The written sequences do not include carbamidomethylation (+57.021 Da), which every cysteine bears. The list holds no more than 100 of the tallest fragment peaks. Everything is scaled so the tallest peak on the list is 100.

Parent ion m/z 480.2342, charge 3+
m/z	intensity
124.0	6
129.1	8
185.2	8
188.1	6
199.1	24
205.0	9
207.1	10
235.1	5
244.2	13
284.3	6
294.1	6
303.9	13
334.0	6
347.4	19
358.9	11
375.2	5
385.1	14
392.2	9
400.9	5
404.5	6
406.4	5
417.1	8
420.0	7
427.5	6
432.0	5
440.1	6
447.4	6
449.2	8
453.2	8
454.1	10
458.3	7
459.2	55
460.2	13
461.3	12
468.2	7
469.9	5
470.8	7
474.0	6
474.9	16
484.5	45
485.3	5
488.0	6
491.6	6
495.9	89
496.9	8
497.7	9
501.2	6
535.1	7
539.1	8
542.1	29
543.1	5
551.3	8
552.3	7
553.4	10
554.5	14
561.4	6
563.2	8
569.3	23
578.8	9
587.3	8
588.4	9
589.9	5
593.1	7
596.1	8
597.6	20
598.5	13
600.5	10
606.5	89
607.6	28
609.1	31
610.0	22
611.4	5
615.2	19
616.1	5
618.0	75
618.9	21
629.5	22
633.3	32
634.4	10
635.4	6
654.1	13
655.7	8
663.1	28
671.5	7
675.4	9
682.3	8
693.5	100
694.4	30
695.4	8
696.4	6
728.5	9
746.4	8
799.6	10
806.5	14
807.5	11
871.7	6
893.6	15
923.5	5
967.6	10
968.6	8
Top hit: GM[Oxidation]EDPSISFSKPK
Estimated probability: 0.99
Molecular formula: C62H99N15O22S; Calculated monoisotopic mass: 1437.6810 Da; Bonds covered: 9 of 12; Termini: one end was not made by the enzyme
Annotation:
244.2: y2+
459.2: y4+
606.5: y5+
303.9: y5++
693.5: y6+
347.4: y6++
806.5: y7+
893.6: y8+
447.4: y8++
495.9: y9++
553.4: y10++
618.0: y11++
205.0: b2+
449.2: b4+
633.3: b6+
746.4: b7+
588.4: y5-H2O+
609.1: y11-H2O++
615.2: b6-H2O+
460.2: y4+ iso1
607.6: y5+ iso1
616.1: b6-H2O+ iso1
634.4: b6+ iso1
694.4: y6+ iso1

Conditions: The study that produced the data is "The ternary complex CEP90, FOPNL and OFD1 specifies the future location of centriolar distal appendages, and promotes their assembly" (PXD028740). The biological source of the sample is Homo sapiens. Sample details: strain: HEK293 Flp-In T-REx; material: centrosome-nucleus complexes; extract: streptavidin pull-down (BioID). Digestion was done with trypsin. Run on Orbitrap Fusion, fragmented with CID. Expect fragment mass errors of up to 0.5 m/z.